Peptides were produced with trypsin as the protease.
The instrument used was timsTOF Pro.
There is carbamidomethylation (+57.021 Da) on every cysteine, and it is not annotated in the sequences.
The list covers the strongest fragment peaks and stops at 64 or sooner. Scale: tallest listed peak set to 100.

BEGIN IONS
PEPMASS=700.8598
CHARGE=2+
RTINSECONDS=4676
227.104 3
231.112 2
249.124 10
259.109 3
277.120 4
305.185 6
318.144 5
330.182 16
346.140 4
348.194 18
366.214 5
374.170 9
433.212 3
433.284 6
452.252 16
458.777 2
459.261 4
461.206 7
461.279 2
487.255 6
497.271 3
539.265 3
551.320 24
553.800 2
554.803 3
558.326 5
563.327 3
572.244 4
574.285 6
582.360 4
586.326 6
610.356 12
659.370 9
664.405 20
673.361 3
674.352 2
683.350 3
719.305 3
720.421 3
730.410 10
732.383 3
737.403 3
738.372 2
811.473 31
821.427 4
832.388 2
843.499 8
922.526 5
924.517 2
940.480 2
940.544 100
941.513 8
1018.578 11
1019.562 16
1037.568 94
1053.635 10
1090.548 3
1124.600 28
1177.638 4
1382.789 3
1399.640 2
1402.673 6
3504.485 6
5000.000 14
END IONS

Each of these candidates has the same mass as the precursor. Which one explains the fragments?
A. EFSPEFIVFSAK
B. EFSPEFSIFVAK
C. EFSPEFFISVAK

Candidate A, EFSPEFIVFSAK. Matched b and y ions stand at 9 for A, 6 for B and 6 for C.

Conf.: 0.99
Assigned peaks:
mz,ion
227.104,int(PE)
249.124,a2
259.109,b2-H2O
277.120,b2
305.185,y3
346.140,b3-H2O
374.170,int(PEF)
433.212,a4
452.252,y4
461.206,b4
487.255,int(PEFI)
551.320,y5
553.800,y10-H2O^2
572.244,b5-H2O
586.326,int(PEFIV)
664.405,y6
719.305,b6-H2O
811.473,y7
832.388,b7-H2O
1019.562,y9-H2O
1037.568,y9
1124.600,y10